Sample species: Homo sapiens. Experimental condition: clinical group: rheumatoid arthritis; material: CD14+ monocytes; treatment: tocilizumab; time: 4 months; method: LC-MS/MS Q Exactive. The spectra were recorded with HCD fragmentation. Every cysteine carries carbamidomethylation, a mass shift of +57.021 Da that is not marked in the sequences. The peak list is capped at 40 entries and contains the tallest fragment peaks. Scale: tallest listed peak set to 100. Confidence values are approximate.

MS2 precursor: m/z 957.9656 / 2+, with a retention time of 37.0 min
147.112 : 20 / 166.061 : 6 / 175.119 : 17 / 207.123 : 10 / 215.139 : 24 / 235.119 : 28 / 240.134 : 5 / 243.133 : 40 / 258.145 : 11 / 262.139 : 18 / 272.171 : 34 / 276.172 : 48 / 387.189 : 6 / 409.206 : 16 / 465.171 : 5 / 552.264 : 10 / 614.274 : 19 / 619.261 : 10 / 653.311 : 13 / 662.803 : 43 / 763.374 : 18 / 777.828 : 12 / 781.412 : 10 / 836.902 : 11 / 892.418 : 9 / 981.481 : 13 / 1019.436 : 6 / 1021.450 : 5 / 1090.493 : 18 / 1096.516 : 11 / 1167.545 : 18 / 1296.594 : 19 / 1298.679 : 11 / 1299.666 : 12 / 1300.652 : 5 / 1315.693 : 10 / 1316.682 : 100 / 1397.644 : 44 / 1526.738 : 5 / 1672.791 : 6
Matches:
  IEFKTEADAEKTFEEK, probability 99%
Modified residues: none
Chemical formula: C85H131N19O31
Calculated monoisotopic mass: 1913.9258 Da
Cleavages seen: 11 of 15
Source protein: Nucleolin (NCL, P19338)
Protein positions: 434-449
Taxon: Homo sapiens
Measured neutral mass: 1913.917 Da
Order not shown by the fragments: I1-E2, A9-E10, F13-E15
What each peak is: 147.112 [y_1] | 552.264 [y_4] | 653.311 [y_5] | 781.412 [y_6] | 981.481 [y_8] | 1096.516 [y_9] | 1167.545 [y_10] | 1296.594 [y_11] | 1397.644 [y_12] | 763.374 [y_13++] | 1672.791 [y_14] | 836.902 [y_14++] | 243.133 [b_2] | 258.145 [y_2-H2O] | 387.189 [y_3-H2O] | 892.418 [y_15-H2O++] | 215.139 [a_2]